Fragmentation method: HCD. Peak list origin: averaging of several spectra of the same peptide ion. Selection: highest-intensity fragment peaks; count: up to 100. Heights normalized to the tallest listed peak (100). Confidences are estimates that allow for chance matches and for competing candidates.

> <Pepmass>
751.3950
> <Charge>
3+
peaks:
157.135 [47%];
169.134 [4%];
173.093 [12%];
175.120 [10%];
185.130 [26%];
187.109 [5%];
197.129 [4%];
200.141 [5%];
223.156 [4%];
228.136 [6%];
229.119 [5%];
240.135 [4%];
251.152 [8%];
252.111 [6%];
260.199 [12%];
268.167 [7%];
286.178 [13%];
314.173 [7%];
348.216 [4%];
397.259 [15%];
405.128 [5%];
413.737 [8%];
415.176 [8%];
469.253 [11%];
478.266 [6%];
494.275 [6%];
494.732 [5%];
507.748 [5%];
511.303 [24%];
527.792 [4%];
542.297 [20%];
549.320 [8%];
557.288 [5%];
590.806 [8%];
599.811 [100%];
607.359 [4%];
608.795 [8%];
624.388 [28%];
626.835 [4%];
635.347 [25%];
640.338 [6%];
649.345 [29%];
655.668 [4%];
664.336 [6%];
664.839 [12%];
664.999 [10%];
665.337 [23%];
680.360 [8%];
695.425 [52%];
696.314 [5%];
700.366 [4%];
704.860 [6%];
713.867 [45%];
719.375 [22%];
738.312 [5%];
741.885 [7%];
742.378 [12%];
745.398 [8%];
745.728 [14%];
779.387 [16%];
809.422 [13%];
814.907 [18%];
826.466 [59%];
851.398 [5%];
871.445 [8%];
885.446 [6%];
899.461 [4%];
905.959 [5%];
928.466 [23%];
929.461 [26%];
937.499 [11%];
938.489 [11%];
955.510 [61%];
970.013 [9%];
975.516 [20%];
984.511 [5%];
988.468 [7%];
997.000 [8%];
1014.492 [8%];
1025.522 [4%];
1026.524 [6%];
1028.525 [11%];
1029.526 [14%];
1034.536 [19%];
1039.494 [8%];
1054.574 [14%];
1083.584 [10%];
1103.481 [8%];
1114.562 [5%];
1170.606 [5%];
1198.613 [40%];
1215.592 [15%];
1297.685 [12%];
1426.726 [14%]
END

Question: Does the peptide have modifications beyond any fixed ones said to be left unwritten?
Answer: No, nothing to report.

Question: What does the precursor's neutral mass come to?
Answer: Take the m/z, subtract 1.00728, multiply what remains by 3, and you get 2251.163 Da.

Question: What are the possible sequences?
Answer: ALEKRPVSSDDVEMAINHIK (99%)

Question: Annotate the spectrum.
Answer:
157.14: a2
169.13: internal PV-28
185.13: b2
187.11: internal VS
197.13: internal PV
200.14: internal IN-28
223.16: internal HI-28
228.14: internal IN
229.12: internal VE
251.15: internal HI
252.11: internal NH
260.20: y2
286.18: a3
314.17: b3
348.22: b6^2
397.26: y3
405.13: internal SSDD
413.74: y7^2
469.25: y8-18^2
494.28: y4-17
511.30: y4
527.79: y9^2
542.30: b10^2
590.81: b11-18^2
599.81: b11^2
607.36: y5-17
624.39: y5
640.34: b12-18^2
649.35: b12^2
695.43: b6
704.86: b13-18^2
713.87: b13^2
745.40: p-18^3
745.73: p-17^3
779.39: b14^2
814.91: b15^2
826.47: y7
871.45: b16^2
905.96: y16^2
928.47: b17^2
937.50: y8-18
938.49: y8-17
955.51: y8
970.01: y17^2
997.00: b18^2
1025.52: y18-18^2
1034.54: y18^2
1054.57: y9
1083.58: b10
1170.61: a11
1198.61: b11
1297.69: b12
1426.73: b13

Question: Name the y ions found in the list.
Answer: y2, y3, y4, y5, y7, y8, y9, y16, y17 and y18.

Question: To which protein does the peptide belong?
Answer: Transcriptional repressor NrdR (nrdR, P0A8D0), residues 73 to 92.

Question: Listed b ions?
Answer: b2, b3, b6, b10, b11, b12, b13, b14, b15, b16, b17 and b18.